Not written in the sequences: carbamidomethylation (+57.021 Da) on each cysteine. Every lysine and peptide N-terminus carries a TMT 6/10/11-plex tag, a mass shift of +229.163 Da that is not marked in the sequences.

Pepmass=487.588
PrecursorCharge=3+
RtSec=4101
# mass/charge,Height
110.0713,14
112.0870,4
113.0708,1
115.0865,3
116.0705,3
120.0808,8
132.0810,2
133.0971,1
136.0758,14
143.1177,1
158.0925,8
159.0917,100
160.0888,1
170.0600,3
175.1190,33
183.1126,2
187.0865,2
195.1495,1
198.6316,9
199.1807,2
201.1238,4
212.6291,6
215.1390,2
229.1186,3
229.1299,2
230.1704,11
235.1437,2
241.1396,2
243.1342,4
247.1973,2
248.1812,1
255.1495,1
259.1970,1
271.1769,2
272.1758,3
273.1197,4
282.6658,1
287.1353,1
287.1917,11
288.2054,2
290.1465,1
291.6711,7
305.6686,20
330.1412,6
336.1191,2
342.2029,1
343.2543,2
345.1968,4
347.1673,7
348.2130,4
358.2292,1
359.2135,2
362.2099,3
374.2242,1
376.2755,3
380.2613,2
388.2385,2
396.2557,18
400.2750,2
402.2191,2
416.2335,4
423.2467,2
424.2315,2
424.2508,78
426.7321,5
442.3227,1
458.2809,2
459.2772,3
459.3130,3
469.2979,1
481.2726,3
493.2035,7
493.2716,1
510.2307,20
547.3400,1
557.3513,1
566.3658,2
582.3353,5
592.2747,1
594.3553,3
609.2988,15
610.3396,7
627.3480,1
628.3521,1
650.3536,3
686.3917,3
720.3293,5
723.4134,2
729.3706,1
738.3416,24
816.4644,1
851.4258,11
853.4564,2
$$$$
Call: GHWLEVYGDR
Conf.: high, 99%
Other possibilities: none found
Modifications: only the fixed ones
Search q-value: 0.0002
Neutral mass: 1459.742 Da
What each peak is: 110.0713 imm H, 112.0870 imm R-NH3, 136.0758 imm Y, 158.0925 y1-NH3+, 159.0917 imm W, 175.1190 y1+, 201.1238 int EV-CO, 212.6291 b2++, 215.1390 int LE-CO, 229.1186 int EV, 230.1704 tag ion, 243.1342 int LE, 259.1970 a1+, 273.1197 y2-NH3+, 287.1917 b1+, 290.1465 y2+, 305.6686 b3++, 330.1412 y3-NH3+, 336.1191 int YGD, 342.2029 int LEV, 347.1673 y3+, 362.2099 b4++, 396.2557 a2+, 424.2508 b2+, 426.7321 b5++, 493.2035 y4-NH3+, 510.2307 y4+, 582.3353 a3+, 592.2747 y5-NH3+, 609.2988 y5+, 720.3293 y6-H2O+, 723.4134 b4+, 738.3416 y6+, 851.4258 y7+

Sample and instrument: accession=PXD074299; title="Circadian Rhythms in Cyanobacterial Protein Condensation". The sample was obtained from Synechococcus elongatus PCC 7942 = FACHB-805. The sample: strain: PCC 7942; time: dawn; extract: soluble supernatant fraction. Proteolysis was carried out with trypsin. Acquisition details: instrument Orbitrap Fusion Lumos, fragmentation HCD.